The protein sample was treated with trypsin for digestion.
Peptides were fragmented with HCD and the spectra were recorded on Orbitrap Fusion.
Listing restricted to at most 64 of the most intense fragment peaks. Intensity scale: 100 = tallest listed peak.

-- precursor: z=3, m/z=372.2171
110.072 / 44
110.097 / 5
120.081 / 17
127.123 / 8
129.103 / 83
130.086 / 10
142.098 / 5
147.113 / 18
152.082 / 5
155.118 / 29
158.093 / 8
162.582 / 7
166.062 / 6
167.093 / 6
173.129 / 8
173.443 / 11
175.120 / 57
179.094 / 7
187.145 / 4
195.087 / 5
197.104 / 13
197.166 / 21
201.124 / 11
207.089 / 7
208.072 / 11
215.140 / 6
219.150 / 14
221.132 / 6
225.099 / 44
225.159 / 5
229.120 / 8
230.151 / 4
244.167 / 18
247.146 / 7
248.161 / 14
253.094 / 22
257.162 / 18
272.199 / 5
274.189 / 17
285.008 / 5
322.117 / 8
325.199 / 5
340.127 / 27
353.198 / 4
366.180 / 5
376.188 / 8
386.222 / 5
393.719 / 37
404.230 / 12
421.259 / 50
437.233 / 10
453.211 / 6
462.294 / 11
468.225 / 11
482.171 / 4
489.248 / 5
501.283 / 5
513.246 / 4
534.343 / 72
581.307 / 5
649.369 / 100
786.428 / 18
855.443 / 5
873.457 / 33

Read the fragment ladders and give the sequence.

A precursor at m/z 372.2171 with charge 3+ means a neutral mass of 1113.629 Da.

The y series is read from the C-terminus and starts from water plus a proton (19.018):
y1 175.120: +156.102 = R
y2 274.189: +99.069 = V
y3 421.259: +147.070 = F
y4 534.343: +113.084 = L/I
y5 649.369: +115.026 = D
y6 786.428: +137.059 = H
y7 873.457: +87.029 = S
Last y ion to whole peptide (MH+): 241.18 = a gap that fits K + L/I (order open)

Together the steps give {241.18}SHDLFVR, with each open stretch written as its mass. Read L as L or I.

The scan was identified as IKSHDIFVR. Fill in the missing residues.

The gap of 241.18 is IK, calculated 241.179.
Total: 1113.629 Da calculated, 1113.629 Da from the precursor.

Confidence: near certain, 99%
Assigned peaks: 110.07 is immonium H, 120.08 is immonium F, 158.09 is y1-NH3, 175.12 is y1, 197.10 is internal SH-CO, 201.12 is internal DI-CO, 207.09 is internal SH-H2O, 219.15 is internal FV-CO, 225.10 is internal SH, 225.16 is b2-NH3, 229.12 is internal DI, 247.15 is internal FV, 253.09 is internal HD, 257.16 is y2-NH3, 274.19 is y2, 322.12 is internal SHD-H2O, 340.13 is internal SHD, 353.20 is internal KSH, 366.18 is internal HDI, 376.19 is internal DIF, 393.72 is y6²⁺, 404.23 is y3-NH3, 421.26 is y3, 437.23 is y7²⁺, 453.21 is internal SHDI, 468.23 is internal KSHD, 501.28 is y8²⁺, 513.25 is internal HDIF, 534.34 is y4, 581.31 is b5, 649.37 is y5, 786.43 is y6, 855.44 is y7-H2O, 873.46 is y7